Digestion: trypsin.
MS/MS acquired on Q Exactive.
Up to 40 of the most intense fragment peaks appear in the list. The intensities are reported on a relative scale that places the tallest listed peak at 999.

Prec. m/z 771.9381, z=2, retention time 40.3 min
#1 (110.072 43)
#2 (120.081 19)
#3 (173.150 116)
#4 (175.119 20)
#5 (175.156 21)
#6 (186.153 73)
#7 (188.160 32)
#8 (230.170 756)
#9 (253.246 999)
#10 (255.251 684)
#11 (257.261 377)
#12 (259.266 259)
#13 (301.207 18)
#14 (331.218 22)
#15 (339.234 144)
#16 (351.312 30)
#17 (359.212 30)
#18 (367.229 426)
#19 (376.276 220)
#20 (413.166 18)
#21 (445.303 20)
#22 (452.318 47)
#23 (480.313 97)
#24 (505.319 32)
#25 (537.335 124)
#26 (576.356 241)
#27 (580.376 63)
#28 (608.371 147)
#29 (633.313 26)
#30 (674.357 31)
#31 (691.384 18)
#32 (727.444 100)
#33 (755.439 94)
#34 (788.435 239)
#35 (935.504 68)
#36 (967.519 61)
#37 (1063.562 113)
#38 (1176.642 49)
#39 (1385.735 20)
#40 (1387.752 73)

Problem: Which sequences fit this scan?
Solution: (+229.16)-HIGAFPDAEK(+229.16) (near certain, 99%)

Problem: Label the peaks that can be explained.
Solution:
- 230.170: tag ion
- 367.229: b1
- 576.356: y3
- 788.435: y5
- 376.276: y1
- 608.371: b4
- 339.234: a1
- 537.335: b3
- 1063.562: y8
- 727.444: a5
- 480.313: b2
- 755.439: b5
- 935.504: y6
- 580.376: a4
- 967.519: b7
- 1176.642: y9
- 452.318: a2
- 110.072: H immonium
- 505.319: y2
- 674.357: y4-NH3
- 120.081: F immonium
- 413.166: int(PDAE)
- 691.384: y4

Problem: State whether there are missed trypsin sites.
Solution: No site was missed.